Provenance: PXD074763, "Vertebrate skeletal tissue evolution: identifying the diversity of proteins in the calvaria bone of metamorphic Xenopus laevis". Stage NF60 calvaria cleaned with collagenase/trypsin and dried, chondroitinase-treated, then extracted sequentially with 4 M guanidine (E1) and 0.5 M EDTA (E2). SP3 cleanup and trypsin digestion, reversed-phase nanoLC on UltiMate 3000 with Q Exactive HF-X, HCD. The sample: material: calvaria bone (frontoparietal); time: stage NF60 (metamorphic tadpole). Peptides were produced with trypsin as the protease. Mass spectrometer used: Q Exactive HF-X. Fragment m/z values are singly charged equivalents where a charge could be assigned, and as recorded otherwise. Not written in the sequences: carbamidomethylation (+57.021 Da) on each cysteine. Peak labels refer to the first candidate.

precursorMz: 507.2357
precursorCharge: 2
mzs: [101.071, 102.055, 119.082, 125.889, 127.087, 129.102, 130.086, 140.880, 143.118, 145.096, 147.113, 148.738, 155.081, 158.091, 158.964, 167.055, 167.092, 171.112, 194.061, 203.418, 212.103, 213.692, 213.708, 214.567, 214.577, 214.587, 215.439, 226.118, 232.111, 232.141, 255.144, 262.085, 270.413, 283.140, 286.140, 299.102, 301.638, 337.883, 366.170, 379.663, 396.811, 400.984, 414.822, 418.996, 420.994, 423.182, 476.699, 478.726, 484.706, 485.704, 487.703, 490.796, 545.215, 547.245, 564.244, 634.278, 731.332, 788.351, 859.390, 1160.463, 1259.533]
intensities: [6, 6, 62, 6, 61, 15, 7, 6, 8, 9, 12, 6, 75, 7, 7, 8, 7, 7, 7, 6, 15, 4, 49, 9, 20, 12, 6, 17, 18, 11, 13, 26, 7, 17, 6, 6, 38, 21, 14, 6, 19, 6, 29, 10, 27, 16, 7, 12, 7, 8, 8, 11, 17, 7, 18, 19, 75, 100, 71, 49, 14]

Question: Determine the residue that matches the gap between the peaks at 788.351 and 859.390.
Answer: The match is alanine (A): gap 71.039, residue mass 71.037.

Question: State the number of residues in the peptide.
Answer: A total of 11 residues.

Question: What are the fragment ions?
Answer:
y2 232.141
y5 547.245
y6 634.278
y7 731.332
y7 2+ 366.170
y8 788.351
y9 859.390
y10 2+ 478.726
b2 155.081
b3 226.118
b4 283.140
y1-NH3 158.091
a2 127.087
a4 255.144
immonium E 102.055

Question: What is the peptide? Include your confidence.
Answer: GPAGPSGEEGR, probability 99%

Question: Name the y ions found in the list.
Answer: y2, y5, y6, y7, y8, y9 and y10.

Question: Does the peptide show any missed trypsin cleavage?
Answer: None present.